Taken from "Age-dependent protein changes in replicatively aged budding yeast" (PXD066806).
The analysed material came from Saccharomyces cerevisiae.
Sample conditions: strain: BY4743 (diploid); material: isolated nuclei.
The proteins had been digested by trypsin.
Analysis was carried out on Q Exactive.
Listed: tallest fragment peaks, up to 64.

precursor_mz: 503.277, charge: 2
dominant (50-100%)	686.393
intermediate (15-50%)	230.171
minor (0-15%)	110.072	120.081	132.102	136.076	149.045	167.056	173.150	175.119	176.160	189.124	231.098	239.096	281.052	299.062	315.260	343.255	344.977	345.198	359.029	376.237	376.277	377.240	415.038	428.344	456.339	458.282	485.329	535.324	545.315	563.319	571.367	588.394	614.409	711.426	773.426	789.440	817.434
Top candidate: (tmt)-LIDDMVA
Match confidence: 90%
Mods: a TMT 6/10/11-plex tag on the N-terminus | Formula: C41[13C]4H77N8[15N]O14S | Matched intensity: 69% | Bond coverage: 5 of 6 | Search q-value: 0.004 | Neutral mass: 1004.539 Da | Stretches of unproven order: V6-A7
Ion assignments:
y2+	189.12
b1+	343.26
b2+	456.34
b3+	571.37
b4+	686.39
b5+	817.43
a1+	315.26
a2+	428.34
a5+	789.44
intact tag	230.17